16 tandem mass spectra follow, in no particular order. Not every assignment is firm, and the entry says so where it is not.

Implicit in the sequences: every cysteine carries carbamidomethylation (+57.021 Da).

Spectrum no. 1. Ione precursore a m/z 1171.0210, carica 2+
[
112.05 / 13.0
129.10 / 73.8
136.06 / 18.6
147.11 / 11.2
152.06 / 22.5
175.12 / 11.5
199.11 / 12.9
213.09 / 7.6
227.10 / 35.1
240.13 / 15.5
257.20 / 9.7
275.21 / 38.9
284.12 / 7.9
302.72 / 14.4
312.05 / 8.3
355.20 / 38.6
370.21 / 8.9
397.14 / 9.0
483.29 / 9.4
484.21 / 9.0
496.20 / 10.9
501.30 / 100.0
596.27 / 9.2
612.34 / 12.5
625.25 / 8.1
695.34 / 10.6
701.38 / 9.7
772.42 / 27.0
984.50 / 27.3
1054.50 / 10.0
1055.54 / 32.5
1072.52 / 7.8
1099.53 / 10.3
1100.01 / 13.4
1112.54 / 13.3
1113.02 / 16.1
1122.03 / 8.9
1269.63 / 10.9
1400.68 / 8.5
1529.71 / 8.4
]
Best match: KATS[Phospho]EDVEMVDAPDAAEPEKK as its M+1 isotope [75%]; KAT[Phospho]SEDVEMVDAPDAAEPEKK as its M+1 isotope [20%]
Annotated peaks, taking the likeliest candidate: 501.30 = y4; 129.10 = y1-H2O; 275.21 = y2; 355.20 = internal-PEK; 227.10 = internal-EP; 1055.54 = y10; 984.50 = y9; 772.42 = y7; 199.11 = internal-EP-CO; 612.34 = y5-H2O; 147.11 = y1; 1269.63 = y12; 701.38 = y6; 257.20 = y2-H2O; 483.29 = y4-H2O; 484.21 = internal-PDAAE; 370.21 = b4-H3PO4; 1400.68 = y13; 1529.71 = y14; 284.12 = internal-DAP; 213.09 = internal-PD

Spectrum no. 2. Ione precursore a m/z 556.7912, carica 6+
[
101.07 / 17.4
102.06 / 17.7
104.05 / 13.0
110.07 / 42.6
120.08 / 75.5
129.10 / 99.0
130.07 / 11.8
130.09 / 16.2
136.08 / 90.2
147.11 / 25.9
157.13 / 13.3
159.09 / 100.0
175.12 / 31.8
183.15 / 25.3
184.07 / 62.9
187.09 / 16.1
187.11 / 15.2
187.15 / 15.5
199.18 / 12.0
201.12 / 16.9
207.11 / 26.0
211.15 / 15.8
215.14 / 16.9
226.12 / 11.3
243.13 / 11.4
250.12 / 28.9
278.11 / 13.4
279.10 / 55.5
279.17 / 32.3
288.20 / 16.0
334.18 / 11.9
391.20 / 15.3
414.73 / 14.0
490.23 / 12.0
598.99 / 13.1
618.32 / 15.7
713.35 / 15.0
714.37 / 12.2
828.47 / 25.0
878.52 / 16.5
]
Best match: NYLLNKDEFDSAIQYAEHILKPIKAEDR as its M+2 isotope [45%]; NYLLN[Deamidated]KDEFDSAIQYAEHILKPIKAEDR as its M+1 isotope [10%]; something unlisted [45%]
Annotated peaks, taking the likeliest candidate: 136.08 = imm. Y; 120.08 = imm. F; 110.07 = imm. H; 175.12 = y1; 250.12 = a2; 828.47 = y7; 102.06 = imm. E; 101.07 = imm. Q; 618.32 = b5; 391.20 = b3; 414.73 = y7 2+; 278.11 = b2; 490.23 = y4

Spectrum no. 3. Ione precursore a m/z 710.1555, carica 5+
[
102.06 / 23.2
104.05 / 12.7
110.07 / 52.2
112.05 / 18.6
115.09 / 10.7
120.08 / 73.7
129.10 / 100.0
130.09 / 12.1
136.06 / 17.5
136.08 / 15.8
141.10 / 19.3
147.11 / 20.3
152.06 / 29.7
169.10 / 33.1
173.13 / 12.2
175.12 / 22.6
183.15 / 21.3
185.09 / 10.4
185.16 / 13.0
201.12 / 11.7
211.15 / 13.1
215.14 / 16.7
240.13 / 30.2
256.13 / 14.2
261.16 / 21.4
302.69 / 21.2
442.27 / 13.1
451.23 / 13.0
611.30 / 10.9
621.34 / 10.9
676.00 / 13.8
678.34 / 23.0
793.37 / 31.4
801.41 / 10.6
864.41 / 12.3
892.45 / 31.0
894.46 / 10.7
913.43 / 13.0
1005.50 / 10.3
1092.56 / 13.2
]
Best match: EKS[Phospho]PPGYHDGRPVIMVLSPAIESIVDSSKDNK as its M+1 isotope [30%]; EKSPPGYHDGRPVIMVLS[Phospho]PAIESIVDSSKDNK as its M+1 isotope [25%]; something unlisted [45%]
Annotated peaks, taking the likeliest candidate: 129.10 = y1-H2O; 110.07 = imm. H; 793.37 = y7; 892.45 = y8; 240.13 = b2-H2O; 102.06 = a1; 678.34 = y6; 261.16 = y2; 147.11 = y1; 136.08 = imm. Y; 256.13 = internal-SPA; 1092.56 = y10; 913.43 = b16-H2O 2+; 104.05 = imm. M; 130.09 = y1-NH3; 611.30 = y11 2+

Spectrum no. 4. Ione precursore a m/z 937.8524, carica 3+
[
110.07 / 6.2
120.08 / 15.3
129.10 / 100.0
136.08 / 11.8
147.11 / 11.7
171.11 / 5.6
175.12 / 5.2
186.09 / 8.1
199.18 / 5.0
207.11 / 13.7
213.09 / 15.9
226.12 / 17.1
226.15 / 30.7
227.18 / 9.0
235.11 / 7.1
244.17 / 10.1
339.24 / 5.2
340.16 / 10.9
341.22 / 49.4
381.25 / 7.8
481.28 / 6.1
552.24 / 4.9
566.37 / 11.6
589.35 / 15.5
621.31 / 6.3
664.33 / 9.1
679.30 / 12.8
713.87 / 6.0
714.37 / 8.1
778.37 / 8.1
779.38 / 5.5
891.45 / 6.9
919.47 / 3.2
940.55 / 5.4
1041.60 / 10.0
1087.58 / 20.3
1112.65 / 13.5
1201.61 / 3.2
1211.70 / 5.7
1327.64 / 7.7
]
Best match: AYKPTPIKESDALGQVATFNLPKPPK as its M+1 isotope [85%]; something unlisted [15%]
Modifications: none | Explained intensity: 57% | Order taken from the database: A1-Y2, K3-V16, T18-L21, P22-K23
Annotated peaks: 129.10 = y1-H2O; 341.22 = y3; 226.15 = y2-H2O; 120.08 = imm. F; 207.11 = a2; 1112.65 = y10; 136.08 = imm. Y; 147.11 = y1; 566.37 = y5; 244.17 = y2; 1041.60 = y9; 235.11 = b2; 171.11 = y3 2+; 339.24 = internal-PIK

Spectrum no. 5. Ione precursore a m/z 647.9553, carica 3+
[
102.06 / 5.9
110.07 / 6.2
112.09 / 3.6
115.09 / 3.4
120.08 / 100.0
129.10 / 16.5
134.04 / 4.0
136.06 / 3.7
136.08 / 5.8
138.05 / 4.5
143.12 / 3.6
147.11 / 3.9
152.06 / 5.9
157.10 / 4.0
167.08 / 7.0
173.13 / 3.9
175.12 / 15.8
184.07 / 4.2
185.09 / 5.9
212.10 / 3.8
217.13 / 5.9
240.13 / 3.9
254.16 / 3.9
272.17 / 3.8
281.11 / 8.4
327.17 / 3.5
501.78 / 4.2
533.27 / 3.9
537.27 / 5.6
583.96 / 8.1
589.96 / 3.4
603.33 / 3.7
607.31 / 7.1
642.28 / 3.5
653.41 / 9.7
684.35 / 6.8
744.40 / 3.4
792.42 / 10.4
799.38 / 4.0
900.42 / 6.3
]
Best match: SRQSSNTS[Phospho]LTDFNTFR as its M+1 isotope [25%]; SRQSSNT[Phospho]SLTDFNTFR as its M+1 isotope [15%]; S[Phospho]RQSSNTSLTDFNTFR as its M+1 isotope [15%]; SRQSS[Phospho]NTSLTDFNTFR as its M+1 isotope [15%]; something unlisted [30%]
Annotated peaks, taking the likeliest candidate: 120.08 = imm. F; 175.12 = y1; 684.35 = y5; 900.42 = y7; 537.27 = y4; 799.38 = y6; 112.09 = imm. R-NH3

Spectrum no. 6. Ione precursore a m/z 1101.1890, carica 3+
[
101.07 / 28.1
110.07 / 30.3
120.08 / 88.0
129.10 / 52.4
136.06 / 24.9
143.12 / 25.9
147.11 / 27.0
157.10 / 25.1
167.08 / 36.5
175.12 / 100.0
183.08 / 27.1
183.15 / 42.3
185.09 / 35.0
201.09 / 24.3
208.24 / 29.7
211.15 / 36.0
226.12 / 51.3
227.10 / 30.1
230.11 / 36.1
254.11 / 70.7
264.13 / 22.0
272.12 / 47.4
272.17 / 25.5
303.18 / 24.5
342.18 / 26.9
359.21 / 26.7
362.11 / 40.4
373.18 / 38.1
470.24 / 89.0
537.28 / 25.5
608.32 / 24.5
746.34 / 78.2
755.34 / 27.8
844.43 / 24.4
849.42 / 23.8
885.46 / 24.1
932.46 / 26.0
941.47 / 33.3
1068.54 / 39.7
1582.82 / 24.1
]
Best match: no peptide assigned

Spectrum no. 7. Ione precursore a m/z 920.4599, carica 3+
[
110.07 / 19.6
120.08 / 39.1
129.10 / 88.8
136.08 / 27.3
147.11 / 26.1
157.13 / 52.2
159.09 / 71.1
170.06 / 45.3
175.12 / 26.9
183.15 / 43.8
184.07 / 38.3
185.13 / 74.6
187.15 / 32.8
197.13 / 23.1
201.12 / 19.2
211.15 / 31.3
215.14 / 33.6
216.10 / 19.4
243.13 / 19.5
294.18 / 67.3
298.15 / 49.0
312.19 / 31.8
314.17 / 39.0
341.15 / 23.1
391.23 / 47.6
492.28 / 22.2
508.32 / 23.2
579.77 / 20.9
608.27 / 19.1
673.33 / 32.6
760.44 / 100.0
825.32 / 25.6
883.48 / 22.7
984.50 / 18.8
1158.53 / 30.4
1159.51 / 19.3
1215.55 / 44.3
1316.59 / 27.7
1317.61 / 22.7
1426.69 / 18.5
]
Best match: WKDATAPITITLMTGPDADHMTPFK as its M+1 isotope [90%]
Modifications: none | Explained intensity: 49% | Order taken from the database: W1-A6, P7-I8, I10-M13, P16-M21
Annotated peaks: 129.10 = y1-H2O; 159.09 = imm. W; 294.18 = y2; 298.15 = b2-NH3; 391.23 = y3; 1215.55 = y11; 120.08 = imm. F; 673.33 = b6; 312.19 = internal-PIT; 1158.53 = y10; 1316.59 = y12; 147.11 = y1; 341.15 = internal-GPDA; 883.48 = b8; 492.28 = y4; 579.77 = y10 2+; 110.07 = imm. H; 608.27 = y11 2+; 984.50 = b9

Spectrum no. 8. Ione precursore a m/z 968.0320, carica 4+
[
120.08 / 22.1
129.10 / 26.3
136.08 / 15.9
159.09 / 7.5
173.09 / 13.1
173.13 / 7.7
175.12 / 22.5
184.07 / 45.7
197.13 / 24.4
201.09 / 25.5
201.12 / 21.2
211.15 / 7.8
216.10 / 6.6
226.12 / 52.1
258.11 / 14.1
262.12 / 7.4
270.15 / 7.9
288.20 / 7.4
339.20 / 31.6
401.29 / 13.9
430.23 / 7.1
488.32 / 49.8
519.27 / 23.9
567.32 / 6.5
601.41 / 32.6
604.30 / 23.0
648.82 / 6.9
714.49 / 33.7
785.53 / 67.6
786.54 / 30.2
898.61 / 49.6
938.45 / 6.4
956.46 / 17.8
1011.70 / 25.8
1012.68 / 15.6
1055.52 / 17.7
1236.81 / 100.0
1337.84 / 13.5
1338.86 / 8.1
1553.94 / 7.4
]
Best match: AEEQKPTATVSTAVNFDNVTVLSQTPQLIALLSIIR as its M+1 isotope [65%]; AEEQKPTATVSTAVN[Deamidated]FDNVTVLSQTPQLIALLSIIR [10%]; AEEQKPTATVSTAVNFDN[Deamidated]VTVLSQTPQLIALLSIIR [10%]; AEEQKPTATVSTAVNFDNVTVLSQ[Deamidated]TPQLIALLSIIR [5%]
Annotated peaks, taking the likeliest candidate: 1236.81 = y11; 785.53 = y7; 226.12 = internal-PQ; 488.32 = y4; 898.61 = y8; 714.49 = y6; 601.41 = y5; 339.20 = internal-PQL; 1011.70 = y9; 201.09 = b2; 519.27 = b10-H2O 2+; 175.12 = y1; 120.08 = imm. F; 201.12 = internal-TV; 258.11 = internal-EQ; 401.29 = y3; 173.09 = a2; 270.15 = internal-PTA; 173.13 = internal-TV-CO; 288.20 = y2; 262.12 = internal-NF; 648.82 = b13-H2O 2+; 216.10 = internal-SQ; 938.45 = b9-H2O

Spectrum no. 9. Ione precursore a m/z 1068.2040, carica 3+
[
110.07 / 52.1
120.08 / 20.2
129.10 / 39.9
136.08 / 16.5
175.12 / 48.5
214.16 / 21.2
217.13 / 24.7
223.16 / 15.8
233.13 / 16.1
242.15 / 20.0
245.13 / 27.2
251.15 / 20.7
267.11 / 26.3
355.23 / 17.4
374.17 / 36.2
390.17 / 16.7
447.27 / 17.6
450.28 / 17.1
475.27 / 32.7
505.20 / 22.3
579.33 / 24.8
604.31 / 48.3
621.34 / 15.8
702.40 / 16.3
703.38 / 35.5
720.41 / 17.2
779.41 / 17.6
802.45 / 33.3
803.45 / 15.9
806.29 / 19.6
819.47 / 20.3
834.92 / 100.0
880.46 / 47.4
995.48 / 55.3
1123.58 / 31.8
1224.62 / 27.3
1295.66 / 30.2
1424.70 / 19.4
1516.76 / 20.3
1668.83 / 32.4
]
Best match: QLLHEVVIEEDLDPFEATKDTAEEFKR as its M+1 isotope [99%]
Modifications: none | Explained intensity: 86% | Order taken from the database: Q1-L2, H4-E5, I8-D13, P14-F15, A22-E23, F25-K26
Annotated peaks: 834.92 = y14 2+; 995.48 = y8; 110.07 = imm. H; 175.12 = y1; 604.31 = b5-NH3; 880.46 = y7; 374.17 = internal-PFE; 703.38 = b6-NH3; 802.45 = b7-NH3; 475.27 = b4-NH3; 1668.83 = y14; 1123.58 = y9; 1295.66 = y11; 1224.62 = y10; 245.13 = internal-PF; 267.11 = internal-HE; 579.33 = y4; 217.13 = y3-NH3 2+; 214.16 = a2; 251.15 = internal-LH; 819.47 = b7; 1516.76 = b13-NH3; 120.08 = imm. F; 242.15 = b2; 1424.70 = y12; 779.41 = y6; 355.23 = b3; 720.41 = b6; 450.28 = y3; 702.40 = b6-H2O; 621.34 = b5; 223.16 = internal-LH-CO

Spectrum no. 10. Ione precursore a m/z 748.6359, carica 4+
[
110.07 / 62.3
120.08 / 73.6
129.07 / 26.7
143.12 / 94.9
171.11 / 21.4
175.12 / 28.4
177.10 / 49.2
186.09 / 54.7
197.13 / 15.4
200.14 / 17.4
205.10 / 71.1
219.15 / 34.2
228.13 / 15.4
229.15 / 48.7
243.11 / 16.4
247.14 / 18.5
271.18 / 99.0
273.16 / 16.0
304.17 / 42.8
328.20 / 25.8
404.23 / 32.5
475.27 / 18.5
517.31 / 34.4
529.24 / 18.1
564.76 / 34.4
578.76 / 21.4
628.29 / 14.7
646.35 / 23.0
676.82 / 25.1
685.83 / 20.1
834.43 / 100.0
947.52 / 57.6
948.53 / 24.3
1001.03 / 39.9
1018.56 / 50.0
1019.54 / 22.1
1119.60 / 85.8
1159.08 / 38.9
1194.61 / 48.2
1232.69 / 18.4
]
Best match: AGGIGFVAGGSDFRPGSSHLTALSTELASAR as its M+2 isotope [90%]
Modifications: none | Explained intensity: 72% | Order taken from the database: A1-G2, I4-V7, G9-D12, F13-H19, S24-T25, A28-A30
Annotated peaks: 834.43 = y8; 143.12 = internal-GI-CO; 1119.60 = y11; 120.08 = imm. F; 205.10 = internal-GF; 110.07 = imm. H; 947.52 = y9; 186.09 = b3; 1018.56 = y10; 177.10 = internal-GF-CO; 1194.61 = y24 2+; 304.17 = internal-GFV; 1001.03 = y19 2+; 1159.08 = y23 2+; 517.31 = y5; 219.15 = internal-FV-CO; 404.23 = y4; 175.12 = y1; 129.07 = b2; 646.35 = y6; 171.11 = internal-GI; 247.14 = internal-FV; 1232.69 = y12; 228.13 = internal-GGI

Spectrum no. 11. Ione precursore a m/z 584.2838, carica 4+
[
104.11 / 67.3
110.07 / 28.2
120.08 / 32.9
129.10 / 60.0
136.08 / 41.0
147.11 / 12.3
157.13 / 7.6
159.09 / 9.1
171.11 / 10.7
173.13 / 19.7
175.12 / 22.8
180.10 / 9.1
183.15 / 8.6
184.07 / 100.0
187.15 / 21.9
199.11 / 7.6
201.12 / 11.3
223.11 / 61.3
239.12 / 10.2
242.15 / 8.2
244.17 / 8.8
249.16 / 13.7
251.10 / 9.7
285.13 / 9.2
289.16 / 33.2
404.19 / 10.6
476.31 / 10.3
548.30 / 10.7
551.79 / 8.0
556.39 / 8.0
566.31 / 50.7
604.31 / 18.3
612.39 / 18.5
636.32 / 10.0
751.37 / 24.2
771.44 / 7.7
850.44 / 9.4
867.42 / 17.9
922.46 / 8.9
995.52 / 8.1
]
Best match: SYITHFHPEQDKVFSLDNR as its M+1 isotope [45%]; SYITHFHPEQ[Deamidated]DKVFSLDNR [40%]
Annotated peaks, taking the likeliest candidate: 223.11 = a2; 136.08 = imm. Y; 289.16 = y2; 120.08 = imm. F; 110.07 = imm. H; 751.37 = y6; 175.12 = y1; 604.31 = y5; 404.19 = y3; 251.10 = b2; 850.44 = y7

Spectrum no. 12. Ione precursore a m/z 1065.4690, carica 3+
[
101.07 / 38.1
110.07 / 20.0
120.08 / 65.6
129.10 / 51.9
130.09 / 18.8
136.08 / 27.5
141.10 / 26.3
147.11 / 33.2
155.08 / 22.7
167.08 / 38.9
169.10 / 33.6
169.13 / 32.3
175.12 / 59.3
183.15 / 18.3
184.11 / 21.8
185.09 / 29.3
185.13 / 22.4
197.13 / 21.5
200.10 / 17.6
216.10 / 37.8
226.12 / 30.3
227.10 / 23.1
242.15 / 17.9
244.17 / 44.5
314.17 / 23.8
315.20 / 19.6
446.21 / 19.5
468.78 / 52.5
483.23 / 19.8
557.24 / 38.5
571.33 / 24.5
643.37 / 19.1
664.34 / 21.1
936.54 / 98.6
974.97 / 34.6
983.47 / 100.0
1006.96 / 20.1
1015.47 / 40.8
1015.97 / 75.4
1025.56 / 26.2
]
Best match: none found

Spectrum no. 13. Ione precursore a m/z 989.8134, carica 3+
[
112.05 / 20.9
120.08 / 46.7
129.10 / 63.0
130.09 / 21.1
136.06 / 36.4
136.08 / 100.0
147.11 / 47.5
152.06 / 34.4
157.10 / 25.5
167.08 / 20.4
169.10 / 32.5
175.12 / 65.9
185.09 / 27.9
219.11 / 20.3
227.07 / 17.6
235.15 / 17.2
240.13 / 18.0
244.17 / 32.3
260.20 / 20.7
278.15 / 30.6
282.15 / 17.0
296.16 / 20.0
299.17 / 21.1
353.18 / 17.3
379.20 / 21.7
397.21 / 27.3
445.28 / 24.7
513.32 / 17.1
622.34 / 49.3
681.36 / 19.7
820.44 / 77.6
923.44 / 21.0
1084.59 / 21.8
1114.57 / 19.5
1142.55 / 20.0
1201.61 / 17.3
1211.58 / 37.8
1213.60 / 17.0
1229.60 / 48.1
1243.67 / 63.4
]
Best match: AS[Phospho]PSRPNSTYVSPPTTPGTGQSSAINALK as its M+1 isotope [30%]; ASPSRPNS[Phospho]TYVSPPTTPGTGQSSAINALK as its M+1 isotope [10%]; ASPS[Phospho]RPNSTYVSPPTTPGTGQSSAINALK as its M+1 isotope [10%]; ASPSRPNST[Phospho]YVSPPTTPGTGQSSAINALK as its M+1 isotope [5%]; something unlisted [45%]
Annotated peaks, taking the likeliest candidate: 136.08 = imm. Y; 820.44 = y17 2+; 1243.67 = y13; 129.10 = y1-H2O; 622.34 = y13 2+; 1229.60 = b12-H3PO4; 147.11 = y1; 278.15 = internal-PPT-H2O; 397.21 = internal-PPTT; 445.28 = y4; 130.09 = y1-NH3; 299.17 = internal-AIN; 260.20 = y2; 296.16 = internal-PPT; 282.15 = internal-SPP

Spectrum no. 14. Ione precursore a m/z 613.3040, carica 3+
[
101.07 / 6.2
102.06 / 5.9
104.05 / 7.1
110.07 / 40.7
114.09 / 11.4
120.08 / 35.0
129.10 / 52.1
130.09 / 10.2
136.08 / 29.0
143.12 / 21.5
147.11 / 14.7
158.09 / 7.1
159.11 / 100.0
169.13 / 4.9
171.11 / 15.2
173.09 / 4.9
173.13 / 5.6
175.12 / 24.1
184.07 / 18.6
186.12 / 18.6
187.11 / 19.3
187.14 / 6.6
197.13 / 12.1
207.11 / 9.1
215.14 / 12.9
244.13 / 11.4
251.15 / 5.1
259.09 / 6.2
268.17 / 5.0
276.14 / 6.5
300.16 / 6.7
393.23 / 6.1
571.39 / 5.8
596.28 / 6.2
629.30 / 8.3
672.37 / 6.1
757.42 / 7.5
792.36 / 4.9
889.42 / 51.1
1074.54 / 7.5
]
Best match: SVGLEEFGKPYGFYSR as its M+2 isotope [90%]
Modifications: none | Explained intensity: 57% | Order taken from the database: S1-V2, L4-F7, G8-K9, G12-S15
Annotated peaks: 159.11 = a2; 889.42 = y7; 120.08 = imm. F; 136.08 = imm. Y; 175.12 = y1; 143.12 = internal-GL-CO; 187.11 = b2; 186.12 = internal-GK; 171.11 = internal-GL; 244.13 = b3; 629.30 = y5; 1074.54 = y9; 158.09 = y1-NH3; 300.16 = internal-GLE; 102.06 = imm. E; 792.36 = y6

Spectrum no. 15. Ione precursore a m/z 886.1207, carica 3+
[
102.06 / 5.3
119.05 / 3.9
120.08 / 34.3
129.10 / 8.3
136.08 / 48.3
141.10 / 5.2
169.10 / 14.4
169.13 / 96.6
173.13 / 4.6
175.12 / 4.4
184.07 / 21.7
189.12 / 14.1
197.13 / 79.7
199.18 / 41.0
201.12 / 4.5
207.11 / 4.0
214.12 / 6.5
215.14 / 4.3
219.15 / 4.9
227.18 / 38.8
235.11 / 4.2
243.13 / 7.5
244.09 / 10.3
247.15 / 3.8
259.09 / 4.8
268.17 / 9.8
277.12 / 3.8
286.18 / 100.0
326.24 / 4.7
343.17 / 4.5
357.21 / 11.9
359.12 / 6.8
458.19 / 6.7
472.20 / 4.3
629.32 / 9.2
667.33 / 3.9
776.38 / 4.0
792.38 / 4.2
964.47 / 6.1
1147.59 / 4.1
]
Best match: IIVNEDLETAYKELEEFVYAPVA as its M+1 isotope [55%]; something unlisted [45%]
Annotated peaks: 286.18 = y3; 169.13 = internal-PV-CO; 197.13 = internal-PV; 136.08 = imm. Y; 199.18 = a2; 227.18 = b2; 120.08 = imm. F; 169.10 = internal-AP; 189.12 = y2; 357.21 = y4; 244.09 = internal-NE; 268.17 = y3-H2O; 243.13 = internal-LE; 359.12 = internal-NED; 458.19 = internal-VNED; 214.12 = internal-VN; 102.06 = imm. E; 141.10 = internal-AP-CO; 219.15 = internal-FV-CO; 259.09 = internal-EE; 326.24 = b3; 343.17 = internal-VNE; 472.20 = internal-NEDL; 215.14 = internal-LE-CO; 235.11 = internal-AY; 207.11 = internal-AY-CO; 667.33 = b6-NH3; 247.15 = internal-FV; 277.12 = internal-EF

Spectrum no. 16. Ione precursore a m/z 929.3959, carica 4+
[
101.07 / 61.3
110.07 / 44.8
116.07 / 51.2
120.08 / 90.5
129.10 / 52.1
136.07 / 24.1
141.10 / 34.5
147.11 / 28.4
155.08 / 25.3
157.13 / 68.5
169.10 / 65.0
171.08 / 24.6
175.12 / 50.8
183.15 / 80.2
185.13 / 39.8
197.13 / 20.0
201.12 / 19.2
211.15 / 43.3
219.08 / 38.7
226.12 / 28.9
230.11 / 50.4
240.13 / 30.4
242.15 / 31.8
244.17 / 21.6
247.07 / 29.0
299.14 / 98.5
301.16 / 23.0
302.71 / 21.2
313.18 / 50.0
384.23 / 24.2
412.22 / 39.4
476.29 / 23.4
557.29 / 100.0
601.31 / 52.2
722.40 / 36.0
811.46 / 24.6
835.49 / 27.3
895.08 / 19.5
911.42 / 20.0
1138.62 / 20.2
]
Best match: DMDS[Phospho]ATAAGLPGTSSGEQSGGGHHPGSM[Oxidation]SDIPEIAHR as its M+1 isotope [10%]; DMDSATAAGLPGTSSGEQS[Phospho]GGGHHPGSM[Oxidation]SDIPEIAHR as its M+1 isotope [10%]; DMDSAT[Phospho]AAGLPGTSSGEQSGGGHHPGSM[Oxidation]SDIPEIAHR as its M+1 isotope [10%]; DMDSATAAGLPGTS[Phospho]SGEQSGGGHHPGSM[Oxidation]SDIPEIAHR as its M+1 isotope [5%]; something unlisted [65%]
Annotated peaks, taking the likeliest candidate: 101.07 = imm. Q; 175.12 = y1; 110.07 = imm. H; 219.08 = a2; 722.40 = y6; 247.07 = b2; 835.49 = y7

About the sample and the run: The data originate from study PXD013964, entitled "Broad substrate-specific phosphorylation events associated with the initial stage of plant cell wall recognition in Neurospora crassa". Species of origin: Neurospora crassa. Proteolysis was carried out with trypsin. Acquisition was done on Q Exactive.